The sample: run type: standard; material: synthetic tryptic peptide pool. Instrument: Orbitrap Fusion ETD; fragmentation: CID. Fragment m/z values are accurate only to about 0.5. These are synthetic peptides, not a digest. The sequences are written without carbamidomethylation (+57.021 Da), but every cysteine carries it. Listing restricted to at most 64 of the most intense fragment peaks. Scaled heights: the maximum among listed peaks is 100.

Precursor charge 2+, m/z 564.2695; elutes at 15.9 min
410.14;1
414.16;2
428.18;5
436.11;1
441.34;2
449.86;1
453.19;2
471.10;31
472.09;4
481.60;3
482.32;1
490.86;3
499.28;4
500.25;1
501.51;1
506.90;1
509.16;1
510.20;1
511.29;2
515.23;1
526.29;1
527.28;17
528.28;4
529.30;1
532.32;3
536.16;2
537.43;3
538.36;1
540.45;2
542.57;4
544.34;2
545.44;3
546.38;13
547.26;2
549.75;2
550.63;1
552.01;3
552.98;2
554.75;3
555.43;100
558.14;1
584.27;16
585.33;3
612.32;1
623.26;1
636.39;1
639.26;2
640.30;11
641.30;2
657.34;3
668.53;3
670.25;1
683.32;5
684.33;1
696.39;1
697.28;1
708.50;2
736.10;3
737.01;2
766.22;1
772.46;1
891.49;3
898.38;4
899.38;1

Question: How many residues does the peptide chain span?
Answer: A total of 10 residues.

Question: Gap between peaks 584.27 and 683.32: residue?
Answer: The spacing of 99.05 matches valine (V), whose residue mass is 99.07.

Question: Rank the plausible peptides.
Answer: QTSQVIGHEE [0.99]

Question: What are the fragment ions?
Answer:
- 471.10: y4
- 584.27: y5
- 683.32: y6
- 898.38: y8
- 544.34: b5
- 657.34: b6
- 428.18: b4-NH3
- 527.28: b5-NH3
- 639.26: b6-H2O
- 640.30: b6-NH3
- 555.43: prec-H2O²⁺
- 472.09: y4 isotope
- 528.28: b5-NH3 isotope
- 585.33: y5 isotope
- 641.30: b6-NH3 isotope
- 684.33: y6 isotope
- 899.38: y8 isotope

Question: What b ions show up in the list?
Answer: b5 and b6.

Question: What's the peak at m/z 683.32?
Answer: m/z 683.32 represents y6, namely the last 6 residues (VIGHEE), charge 1+.

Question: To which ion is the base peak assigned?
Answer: The ion at m/z 555.43 is prec-H2O²⁺, corresponding to the whole peptide after loss of water.

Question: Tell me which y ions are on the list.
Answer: y4, y5, y6 and y8.